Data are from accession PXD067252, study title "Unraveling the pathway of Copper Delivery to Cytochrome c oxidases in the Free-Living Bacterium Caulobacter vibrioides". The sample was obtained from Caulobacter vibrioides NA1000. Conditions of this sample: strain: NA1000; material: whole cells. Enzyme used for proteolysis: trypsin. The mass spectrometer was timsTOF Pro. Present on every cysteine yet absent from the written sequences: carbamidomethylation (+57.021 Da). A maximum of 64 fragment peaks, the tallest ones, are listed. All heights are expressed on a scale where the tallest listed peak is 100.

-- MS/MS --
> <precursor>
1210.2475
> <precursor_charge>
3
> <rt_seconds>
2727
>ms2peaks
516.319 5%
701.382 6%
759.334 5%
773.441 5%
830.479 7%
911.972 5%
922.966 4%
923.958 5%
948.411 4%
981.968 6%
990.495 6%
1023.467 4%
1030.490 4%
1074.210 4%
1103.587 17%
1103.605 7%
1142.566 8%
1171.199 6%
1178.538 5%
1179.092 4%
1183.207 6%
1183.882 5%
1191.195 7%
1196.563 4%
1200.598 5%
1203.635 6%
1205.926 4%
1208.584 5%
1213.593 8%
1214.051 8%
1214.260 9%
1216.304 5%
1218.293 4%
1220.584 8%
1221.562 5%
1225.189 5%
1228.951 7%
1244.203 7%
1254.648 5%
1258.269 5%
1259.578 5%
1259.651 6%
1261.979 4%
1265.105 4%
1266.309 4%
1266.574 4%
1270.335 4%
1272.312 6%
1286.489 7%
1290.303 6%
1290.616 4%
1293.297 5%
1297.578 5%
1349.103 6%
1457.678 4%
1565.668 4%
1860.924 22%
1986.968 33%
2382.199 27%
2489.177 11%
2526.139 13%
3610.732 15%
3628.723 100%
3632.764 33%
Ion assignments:
m/z 3628.723: precursor
m/z 1103.587: y10
m/z 2526.139: b22
m/z 1214.051: b21^2+
m/z 830.479: y8
m/z 990.495: y9
m/z 701.382: y13^2+
m/z 773.441: y7
m/z 516.319: y4
m/z 1259.578: b11-17
m/z 1297.578: y23-17^2+
m/z 1178.538: b20^2+
m/z 1457.678: y25^2+
m/z 1565.668: b13
Possible identities:
- SGIIETNFREECETDLFGEQAVLCGGTVELVR | strong
Modifications: only the fixed ones
Formula: C154H246N42O55S2
Share of listed intensity explained: 33%
Cleavages seen: 10 of 31
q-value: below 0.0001
Protein: Ketol-acid reductoisomerase (NADP(+)) (ilvC, B8GXW2)
Position in protein: 177-208
Neutral mass: 3627.721 Da
Stretches of unproven order: S1-N7, F8-E13, T14-E19, G26-V28, E29-R32